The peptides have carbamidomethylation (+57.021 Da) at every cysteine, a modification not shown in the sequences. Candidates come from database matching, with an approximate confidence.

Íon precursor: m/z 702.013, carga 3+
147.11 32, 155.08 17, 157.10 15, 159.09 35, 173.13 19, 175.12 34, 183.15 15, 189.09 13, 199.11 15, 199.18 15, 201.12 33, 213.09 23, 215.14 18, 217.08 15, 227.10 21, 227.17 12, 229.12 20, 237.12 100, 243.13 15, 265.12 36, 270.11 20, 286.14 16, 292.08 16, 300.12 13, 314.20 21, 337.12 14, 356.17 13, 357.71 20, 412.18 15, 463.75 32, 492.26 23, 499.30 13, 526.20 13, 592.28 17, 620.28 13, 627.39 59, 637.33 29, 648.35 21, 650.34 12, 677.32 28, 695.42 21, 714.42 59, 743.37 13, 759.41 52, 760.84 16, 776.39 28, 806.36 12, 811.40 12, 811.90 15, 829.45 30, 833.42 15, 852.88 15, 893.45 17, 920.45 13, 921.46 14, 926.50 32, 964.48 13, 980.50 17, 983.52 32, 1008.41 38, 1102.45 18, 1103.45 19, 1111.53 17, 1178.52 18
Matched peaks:
m/z 147.11: y(1)+
m/z 627.39: y(5)+
m/z 314.20: y(5)++
m/z 714.42: y(6)+
m/z 357.71: y(6)++
m/z 829.45: y(7)+
m/z 926.50: y(8)+
m/z 463.75: y(8)++
m/z 983.52: y(9)+
m/z 492.26: y(9)++
m/z 811.40: y(14)++
m/z 920.45: y(16)++
m/z 265.12: b(2)+
m/z 412.18: b(3)+
m/z 620.28: b(5)+
m/z 806.36: b(6)+
m/z 1008.41: b(8)+
m/z 1178.52: b(10)+
m/z 237.12: a(2)+
m/z 592.28: a(5)+
m/z 155.08: internal GP
m/z 201.12: internal DL-CO
m/z 213.09: internal PD
m/z 229.12: internal DL
m/z 270.11: internal GPD
m/z 286.14: internal DLG
m/z 300.12: internal PDS
m/z 356.17: internal FAH
m/z 526.20: internal HWSD
m/z 159.09: imm. W
m/z 811.90: y(14)++ M+1
Assignment: TYFAHWSDLGPDSPQVRK [near certain, 99%]
Elemental formula: C96H138N26O28
Bonds covered: 12 of 17
Taxon: Sparus aurata
Measured neutral mass: 2103.017 Da

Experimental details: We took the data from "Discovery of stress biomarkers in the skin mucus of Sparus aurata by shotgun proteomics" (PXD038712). This one is from Sparus aurata. Sample conditions: material: skin mucus; treatment: hypoxia. The protease here was trypsin. Acquisition instrument: Q Exactive.